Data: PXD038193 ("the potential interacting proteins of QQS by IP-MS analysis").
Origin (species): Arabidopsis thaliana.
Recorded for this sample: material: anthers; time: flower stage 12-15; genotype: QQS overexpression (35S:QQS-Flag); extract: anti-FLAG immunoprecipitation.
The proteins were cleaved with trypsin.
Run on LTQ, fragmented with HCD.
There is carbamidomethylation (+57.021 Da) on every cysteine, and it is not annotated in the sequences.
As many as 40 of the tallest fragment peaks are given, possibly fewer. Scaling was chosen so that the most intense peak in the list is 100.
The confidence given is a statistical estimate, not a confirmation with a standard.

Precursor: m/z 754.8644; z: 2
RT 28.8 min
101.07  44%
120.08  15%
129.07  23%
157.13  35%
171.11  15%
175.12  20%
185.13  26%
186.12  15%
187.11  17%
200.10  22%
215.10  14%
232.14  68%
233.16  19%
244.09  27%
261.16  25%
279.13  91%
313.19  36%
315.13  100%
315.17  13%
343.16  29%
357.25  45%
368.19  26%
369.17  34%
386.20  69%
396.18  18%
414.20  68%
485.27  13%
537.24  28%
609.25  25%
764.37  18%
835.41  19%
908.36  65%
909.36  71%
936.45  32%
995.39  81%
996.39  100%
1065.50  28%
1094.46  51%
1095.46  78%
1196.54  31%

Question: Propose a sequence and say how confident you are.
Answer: ALQMETANISSGMR - 99%

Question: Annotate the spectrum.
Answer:
101.07  imm(Q)
157.13  a2
175.12  y1
185.13  b2
313.19  b3
537.24  y5
764.37  y7
835.41  y8
936.45  y9
1065.50  y10
1196.54  y11
Likely co-fragmented peptide: AGADVVSPSDMMDGR [z=2] - b2 129.07, b3 200.10, y2 232.14, b4 315.13, b5 414.20, y5 609.25, y8 908.36, y9 995.39, y10 1094.46